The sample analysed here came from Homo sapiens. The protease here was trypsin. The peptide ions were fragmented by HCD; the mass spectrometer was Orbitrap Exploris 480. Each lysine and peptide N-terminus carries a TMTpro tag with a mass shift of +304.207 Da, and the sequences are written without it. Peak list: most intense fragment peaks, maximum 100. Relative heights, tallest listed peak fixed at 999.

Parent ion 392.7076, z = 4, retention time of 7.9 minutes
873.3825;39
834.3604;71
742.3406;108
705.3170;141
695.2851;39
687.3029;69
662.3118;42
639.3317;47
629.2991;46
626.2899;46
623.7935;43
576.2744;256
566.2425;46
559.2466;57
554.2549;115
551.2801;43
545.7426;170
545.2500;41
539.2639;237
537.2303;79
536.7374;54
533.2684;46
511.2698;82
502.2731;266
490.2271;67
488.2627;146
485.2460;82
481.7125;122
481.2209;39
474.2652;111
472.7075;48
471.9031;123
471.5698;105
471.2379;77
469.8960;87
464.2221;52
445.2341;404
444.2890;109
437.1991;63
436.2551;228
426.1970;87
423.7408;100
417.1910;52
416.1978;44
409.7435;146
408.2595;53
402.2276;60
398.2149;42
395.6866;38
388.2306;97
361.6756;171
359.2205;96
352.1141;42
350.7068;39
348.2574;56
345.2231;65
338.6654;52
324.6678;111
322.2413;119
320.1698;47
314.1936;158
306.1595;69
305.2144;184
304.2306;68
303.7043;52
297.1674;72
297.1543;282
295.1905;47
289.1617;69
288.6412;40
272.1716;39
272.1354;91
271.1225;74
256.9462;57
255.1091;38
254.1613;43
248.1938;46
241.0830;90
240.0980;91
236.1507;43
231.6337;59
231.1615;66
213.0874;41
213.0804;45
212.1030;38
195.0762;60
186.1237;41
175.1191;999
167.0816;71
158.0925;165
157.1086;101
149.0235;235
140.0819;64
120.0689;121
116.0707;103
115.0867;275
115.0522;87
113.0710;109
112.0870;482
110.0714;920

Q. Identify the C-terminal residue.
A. Arginine, R.

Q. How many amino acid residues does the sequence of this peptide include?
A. Number of residues: 9.

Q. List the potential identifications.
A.
* RQQEEMMRR	99%

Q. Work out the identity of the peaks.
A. 175.1191 is y1 +R | 231.6337 is y3²⁺ +MR | 297.1543 is y4²⁺ +M | 361.6756 is y5²⁺ +E | 426.1970 is y6²⁺ +E | 490.2271 is y7²⁺ +Q | 554.2549 is y8²⁺ +Q | 231.1615 is b1²⁺ +R | 295.1905 is b2²⁺ +Q | 359.2205 is b3²⁺ +Q | 423.7408 is b4²⁺ +E | 488.2627 is b5²⁺ +E | 157.1086 is y1-H2O | 158.0925 is y1-NH3 | 314.1936 is y2-NH3 | 445.2341 is y3-NH3 | 576.2744 is y4-NH3 | 288.6412 is y4-NH3²⁺ | 705.3170 is y5-NH3 | 834.3604 is y6-NH3 | 417.1910 is y6-H2O²⁺ | 481.2209 is y7-H2O²⁺ | 481.7125 is y7-NH3²⁺ | 545.2500 is y8-H2O²⁺ | 545.7426 is y8-NH3²⁺ | 350.7068 is b3-NH3²⁺ | 112.0870 is Imm-R-NH3 | 305.2144 is intact tag

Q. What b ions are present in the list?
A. b1, b2, b3, b4 and b5.